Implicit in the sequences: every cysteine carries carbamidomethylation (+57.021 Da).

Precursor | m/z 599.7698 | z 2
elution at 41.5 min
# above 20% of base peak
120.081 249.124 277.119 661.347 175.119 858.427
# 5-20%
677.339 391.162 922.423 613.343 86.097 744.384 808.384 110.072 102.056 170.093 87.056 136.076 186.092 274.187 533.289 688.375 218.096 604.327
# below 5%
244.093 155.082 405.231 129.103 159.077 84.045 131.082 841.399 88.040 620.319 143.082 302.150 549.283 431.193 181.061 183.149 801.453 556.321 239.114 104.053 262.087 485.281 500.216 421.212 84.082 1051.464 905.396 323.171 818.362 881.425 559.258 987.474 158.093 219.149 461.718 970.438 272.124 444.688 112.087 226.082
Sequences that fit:
1. FENM(ox)GAQMVR - 0.98
Modified residues: oxidation on M4
Formula: C49H79N15O16S2
Calculated monoisotopic mass: 1197.5271 Da
Error: -1.7 ppm
Protein's organism: Paracoccus denitrificans
Precursor neutral mass: 1197.525 Da
Marked peaks: 120.081 is F immonium, 249.124 is a_2, 277.119 is b_2, 661.347 is y_6, 175.119 is y_1, 858.427 is y_8-CH4SO, 391.162 is b_3, 922.423 is y_8, 744.384 is y_7-CH4SO, 808.384 is y_7, 102.056 is E immonium, 87.056 is N immonium, 274.187 is y_2, 533.289 is y_4, 604.327 is y_5, 244.093 is int. EN, 405.231 is y_3, 84.045 is E-H2O immonium, 104.053 is M immonium, 262.087 is int. NM(ox), 1051.464 is y_9, 905.396 is y_8-NH3, 987.474 is y_9-CH4SO, 158.093 is y_1-NH3, 461.718 is y_8++, 112.087 is R-NH3 immonium, 226.082 is int. EN-H2O

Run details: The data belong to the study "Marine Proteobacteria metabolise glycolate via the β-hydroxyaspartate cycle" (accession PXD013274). Biological source: Paracoccus denitrificans PD1222. The sample: strain: PD1222; material: cells; time: mid-exponential phase; extract: SDS lysate, tryptic peptides (SP3). Digestion of the proteins employed trypsin. The data come from Q Exactive.